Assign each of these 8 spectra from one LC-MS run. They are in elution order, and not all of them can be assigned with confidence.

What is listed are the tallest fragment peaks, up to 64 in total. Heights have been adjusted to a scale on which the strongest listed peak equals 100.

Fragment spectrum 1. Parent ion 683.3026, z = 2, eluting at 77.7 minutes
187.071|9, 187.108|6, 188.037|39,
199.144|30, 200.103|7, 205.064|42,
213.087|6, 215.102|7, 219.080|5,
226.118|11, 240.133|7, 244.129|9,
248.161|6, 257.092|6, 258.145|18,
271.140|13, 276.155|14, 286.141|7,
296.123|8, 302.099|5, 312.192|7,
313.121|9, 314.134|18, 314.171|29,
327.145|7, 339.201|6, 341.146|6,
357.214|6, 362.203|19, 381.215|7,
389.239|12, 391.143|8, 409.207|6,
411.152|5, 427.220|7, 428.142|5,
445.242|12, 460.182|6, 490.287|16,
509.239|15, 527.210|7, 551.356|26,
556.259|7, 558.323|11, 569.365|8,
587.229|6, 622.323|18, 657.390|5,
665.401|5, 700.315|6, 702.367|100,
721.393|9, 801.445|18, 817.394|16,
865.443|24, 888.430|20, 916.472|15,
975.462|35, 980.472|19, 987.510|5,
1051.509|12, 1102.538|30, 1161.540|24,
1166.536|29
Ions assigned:
276.155	y2
389.239	y3
490.287	y4
702.367	y6
817.394	y7
888.430	y8
975.462	y9
1161.540	y10
205.064	b2
391.143	b3
258.145	y2-H2O
327.145	b3-CH4SO
296.123	int(PDT-H2O)
314.134	int(PDT)
427.220	int(PDTI)
460.182	int(WSAD)
556.259	int(PDTIE)
Peptide: GM(+15.99)WSADPDTIEK [near certain, 99%]
Chemical formula: C58H88N14O22S
Observed mass: 1364.591 Da
Further peaks fit a co-eluting peptide: VVDADGSVLM(+15.99)SQK, 2+, precursor 682.84. Ions: b2 199.144, b3 314.171, y3 362.203, y4 509.239, y5 622.323, y6 721.393, y8 865.443, y9 980.472, y10 1051.509, y11 1166.536

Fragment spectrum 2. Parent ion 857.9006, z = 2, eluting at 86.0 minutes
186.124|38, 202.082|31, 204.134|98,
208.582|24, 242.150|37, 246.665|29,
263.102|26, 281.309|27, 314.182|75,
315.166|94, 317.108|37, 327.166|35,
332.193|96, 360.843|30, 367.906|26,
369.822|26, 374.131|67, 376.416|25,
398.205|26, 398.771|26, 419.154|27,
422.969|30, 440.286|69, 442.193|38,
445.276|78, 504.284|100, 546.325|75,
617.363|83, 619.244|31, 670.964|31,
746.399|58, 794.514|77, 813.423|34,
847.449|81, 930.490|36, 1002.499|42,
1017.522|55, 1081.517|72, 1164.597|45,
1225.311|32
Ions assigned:
204.134	y2
332.193	y3
445.276	y4
546.325	y5
617.363	y6
746.399	y7
847.449	y8
1081.517	y10
186.124	y2-H2O
314.182	y3-H2O
315.166	y3-NH3
930.490	y9-CH4SO
1017.522	y10-CH4SO
317.108	int(SND)
374.131	int(GSND)
Peptide: IGSNDFSM(+15.99)TEATIQGK [near certain, 99%]
Chemical formula: C71H115N19O28S
Observed mass: 1713.787 Da

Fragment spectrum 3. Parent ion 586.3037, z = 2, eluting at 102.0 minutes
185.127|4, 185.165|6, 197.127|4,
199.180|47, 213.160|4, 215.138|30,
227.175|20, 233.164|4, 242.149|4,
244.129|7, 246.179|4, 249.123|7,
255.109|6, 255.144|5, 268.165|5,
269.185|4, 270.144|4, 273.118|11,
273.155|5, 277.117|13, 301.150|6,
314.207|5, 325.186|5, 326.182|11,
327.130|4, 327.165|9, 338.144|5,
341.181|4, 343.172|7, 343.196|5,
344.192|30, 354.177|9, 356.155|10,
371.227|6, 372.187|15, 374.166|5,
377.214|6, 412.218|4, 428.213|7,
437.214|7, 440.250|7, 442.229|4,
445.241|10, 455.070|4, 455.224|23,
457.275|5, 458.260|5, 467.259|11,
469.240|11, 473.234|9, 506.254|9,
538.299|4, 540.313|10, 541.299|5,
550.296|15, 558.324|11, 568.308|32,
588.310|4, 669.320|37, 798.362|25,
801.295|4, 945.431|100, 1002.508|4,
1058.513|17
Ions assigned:
377.214	y3
506.254	y4
669.320	y5
798.362	y6
945.431	y7
1058.513	y8
227.175	b2
199.180	a2
Peptide: ILFEYETTR [near certain, 99%]
Chemical formula: C54H82N12O17
Observed mass: 1170.593 Da

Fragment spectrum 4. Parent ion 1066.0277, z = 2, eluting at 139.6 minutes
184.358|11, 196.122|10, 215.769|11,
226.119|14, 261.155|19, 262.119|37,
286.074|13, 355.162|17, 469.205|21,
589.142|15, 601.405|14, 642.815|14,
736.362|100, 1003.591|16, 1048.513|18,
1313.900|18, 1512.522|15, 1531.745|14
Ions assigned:
261.155	y2
736.362	y6
1531.745	y12
262.119	b2
226.119	int(PQ)
355.162	int(PQE)
469.205	int(PQEN)
Peptide: FNIPQENYYLIPSYQNK [very likely, 90%]
Chemical formula: C100H143N23O29
Observed mass: 2130.041 Da

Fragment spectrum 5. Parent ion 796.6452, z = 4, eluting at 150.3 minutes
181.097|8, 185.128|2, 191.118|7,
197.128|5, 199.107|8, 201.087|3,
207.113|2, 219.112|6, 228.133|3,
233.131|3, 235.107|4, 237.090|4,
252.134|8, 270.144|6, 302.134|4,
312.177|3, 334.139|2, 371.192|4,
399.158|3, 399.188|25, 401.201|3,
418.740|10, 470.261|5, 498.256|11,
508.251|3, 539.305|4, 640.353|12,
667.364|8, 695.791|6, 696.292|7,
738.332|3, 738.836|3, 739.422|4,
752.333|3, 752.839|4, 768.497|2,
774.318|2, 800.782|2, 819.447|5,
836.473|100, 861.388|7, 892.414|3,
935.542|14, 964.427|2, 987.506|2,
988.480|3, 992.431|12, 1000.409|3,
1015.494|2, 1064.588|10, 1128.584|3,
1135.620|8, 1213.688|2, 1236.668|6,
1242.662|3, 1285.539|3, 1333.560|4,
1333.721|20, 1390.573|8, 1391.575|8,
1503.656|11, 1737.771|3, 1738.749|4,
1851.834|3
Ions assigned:
312.177	y2
539.305	y4
640.353	y5
739.422	y6
836.473	y7
418.740	y7++
935.542	y8
1064.588	y9
1135.620	y10
1236.668	y11
1333.721	y12
667.364	y12++
219.112	b2
334.139	b3
861.388	b7
992.431	b8
1333.560	b11
1390.573	b12
695.791	b12++
1503.656	b13
752.333	b13++
1737.771	b15
819.447	y7-NH3
191.118	a2
181.097	int(PT-H2O)
185.128	int(AI)
197.128	int(VP)
199.107	int(PT)
201.087	int(AE)
207.113	int(YA-CO)
228.133	int(QV)
235.107	int(YA)
252.134	int(PTA-H2O)
270.144	int(PTA)
302.134	int(TAE)
399.188	int(PTAE)
401.201	int(TAEV)
498.256	int(PTAEV)
696.292	b12++ 13C
752.839	b13++ 13C
1391.575	b12 13C
Peptide: FADQVYHMPEDGLYAIPTAEVPVTNLHR [near certain, 99%]
Chemical formula: C144H215N37O43S
Observed mass: 3182.552 Da

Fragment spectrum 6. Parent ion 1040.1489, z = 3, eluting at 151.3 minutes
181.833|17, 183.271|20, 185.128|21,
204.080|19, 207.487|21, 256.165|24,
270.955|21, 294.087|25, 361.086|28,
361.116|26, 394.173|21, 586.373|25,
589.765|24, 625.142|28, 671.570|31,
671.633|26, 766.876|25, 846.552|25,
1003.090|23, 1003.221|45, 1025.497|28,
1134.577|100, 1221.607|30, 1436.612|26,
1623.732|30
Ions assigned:
1134.577	y10
1221.607	y11
1623.732	y15
185.128	b2
256.165	b3
Peptide: ALAAGADSVM(+15.99)MGSVFAGTDESPGETILYEGR [long shot, 30%]; or ALAAGADSVMM(+15.99)GSVFAGTDESPGETILYEGR [long shot, 30%]
The site of the modification is ambiguous.
Observed mass: 3117.425 Da

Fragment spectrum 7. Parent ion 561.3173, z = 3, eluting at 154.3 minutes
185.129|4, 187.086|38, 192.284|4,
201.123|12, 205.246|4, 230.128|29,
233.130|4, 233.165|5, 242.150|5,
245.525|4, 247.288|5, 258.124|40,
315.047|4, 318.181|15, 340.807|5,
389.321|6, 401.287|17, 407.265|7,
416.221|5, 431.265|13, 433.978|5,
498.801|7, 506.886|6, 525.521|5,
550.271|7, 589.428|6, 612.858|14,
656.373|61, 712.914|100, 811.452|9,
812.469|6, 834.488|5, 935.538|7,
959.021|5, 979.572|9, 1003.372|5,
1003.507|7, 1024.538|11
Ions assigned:
401.287	y3
498.801	y8++
612.858	y10++
656.373	y11++
712.914	y12++
258.124	b2
979.572	y8-NH3
230.128	a2
201.123	int(LS)
Peptide: AWLSVENLRPDLIR [very likely, 90%]
Chemical formula: C76H124N22O21
Observed mass: 1680.930 Da

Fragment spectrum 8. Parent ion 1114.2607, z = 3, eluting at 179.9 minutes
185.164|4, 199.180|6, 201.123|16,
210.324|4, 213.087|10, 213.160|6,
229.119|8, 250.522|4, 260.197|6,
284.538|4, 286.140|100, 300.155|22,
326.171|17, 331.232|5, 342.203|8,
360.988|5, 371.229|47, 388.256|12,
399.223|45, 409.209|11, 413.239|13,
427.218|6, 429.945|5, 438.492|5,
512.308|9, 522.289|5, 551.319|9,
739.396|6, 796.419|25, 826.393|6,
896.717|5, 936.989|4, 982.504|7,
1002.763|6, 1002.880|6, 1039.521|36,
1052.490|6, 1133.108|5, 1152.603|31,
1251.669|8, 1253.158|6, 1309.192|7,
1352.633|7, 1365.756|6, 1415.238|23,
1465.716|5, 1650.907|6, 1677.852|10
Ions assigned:
260.197	y2
331.232	y3
388.256	y4
551.319	y5
739.396	y7
796.419	y8
982.504	y9
1039.521	y10
1152.603	y11
1251.669	y12
1309.192	y25++
1415.238	y27++
286.140	b3
399.223	b4
512.308	b5
371.229	y4-NH3
185.164	int(LV-CO)
201.123	int(DI-CO)
213.087	int(PD)
213.160	int(LV)
229.119	int(DI)
300.155	int(ADI)
326.171	int(IPD)
342.203	int(DII)
413.239	int(ADII)
427.218	int(PDLT)
Peptide: VADIIPDLTIDNGPEKGDLLVLGWGSTYGAIK [very likely, 90%]
Chemical formula: C152H242N36O48
Observed mass: 3339.760 Da

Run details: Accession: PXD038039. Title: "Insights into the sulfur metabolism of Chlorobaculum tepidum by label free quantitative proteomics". The sample was taken from Chlorobaculum tepidum TLS. Recorded for this sample: material: whole cell lysate; time: 40 hours post incubation. Digestion of the proteins employed trypsin. Precursors were fragmented using HCD.